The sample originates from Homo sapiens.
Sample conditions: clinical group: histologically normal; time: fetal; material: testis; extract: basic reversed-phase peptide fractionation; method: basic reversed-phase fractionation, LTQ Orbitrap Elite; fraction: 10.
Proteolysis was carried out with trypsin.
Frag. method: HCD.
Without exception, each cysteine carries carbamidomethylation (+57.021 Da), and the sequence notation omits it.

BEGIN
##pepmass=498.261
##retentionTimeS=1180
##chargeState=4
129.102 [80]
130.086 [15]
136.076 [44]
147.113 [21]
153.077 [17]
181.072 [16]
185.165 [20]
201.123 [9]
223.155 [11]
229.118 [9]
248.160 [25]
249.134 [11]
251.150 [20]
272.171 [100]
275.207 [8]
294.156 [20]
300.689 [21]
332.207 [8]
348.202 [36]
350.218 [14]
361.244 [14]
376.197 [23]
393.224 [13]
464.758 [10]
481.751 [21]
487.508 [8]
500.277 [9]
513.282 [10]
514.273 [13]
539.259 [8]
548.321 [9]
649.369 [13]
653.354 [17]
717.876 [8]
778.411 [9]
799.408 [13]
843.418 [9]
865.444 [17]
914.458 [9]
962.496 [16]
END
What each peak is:
ion	m/z
y1-H2O	129.102
y1-NH3	130.086
imm. Y	136.076
y1	147.113
a1	153.077
b1	181.072
y2	248.160
b2	294.156
y5-H2O^2	300.689
y3	361.244
b3	393.224
y11^2	653.354
y12^2	717.876
y13^2	799.408
Top candidate: [Carbamyl]-HLVYESDKNKDEKLTK
Est. probability: 99%
Molecular formula: C86H140N24O30 | Cleavages seen: 8 of 15 | Precursor neutral mass: 1989.015 Da